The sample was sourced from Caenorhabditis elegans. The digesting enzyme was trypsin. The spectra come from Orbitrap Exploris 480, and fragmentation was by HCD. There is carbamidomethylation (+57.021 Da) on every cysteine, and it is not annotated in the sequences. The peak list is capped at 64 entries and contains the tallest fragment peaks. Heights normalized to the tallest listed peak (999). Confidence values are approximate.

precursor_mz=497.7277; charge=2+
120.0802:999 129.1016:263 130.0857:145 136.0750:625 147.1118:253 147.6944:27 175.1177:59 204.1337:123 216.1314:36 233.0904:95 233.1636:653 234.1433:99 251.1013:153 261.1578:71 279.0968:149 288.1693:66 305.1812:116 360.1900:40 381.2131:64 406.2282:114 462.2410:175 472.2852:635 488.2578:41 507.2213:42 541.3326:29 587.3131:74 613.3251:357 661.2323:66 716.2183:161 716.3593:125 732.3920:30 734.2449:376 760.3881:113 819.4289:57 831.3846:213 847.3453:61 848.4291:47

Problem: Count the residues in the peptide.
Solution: Number of residues: 8.

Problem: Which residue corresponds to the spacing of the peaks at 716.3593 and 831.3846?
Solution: The step is 115.0253; aspartate (D) has residue mass 115.0269 and matches it.

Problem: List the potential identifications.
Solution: YDEDPSLR - firm

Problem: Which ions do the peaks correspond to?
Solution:
* 175.1177 = y1
* 472.2852 = y4
* 587.3131 = y5
* 716.3593 = y6
* 831.3846 = y7
* 279.0968 = b2
* 251.1013 = a2
* 136.0750 = Imm-Y

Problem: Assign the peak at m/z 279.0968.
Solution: That's b2 at m/z 279.0968, in other words the first 2 residues (YD), charge 1+.

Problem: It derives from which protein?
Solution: DDB1- and CUL4-associated factor homolog 1 (dcaf-1, Q21106), residues 668 to 675.

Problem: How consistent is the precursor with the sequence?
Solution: The mass error is +0.5 ppm, as the calculated m/z is 497.7274.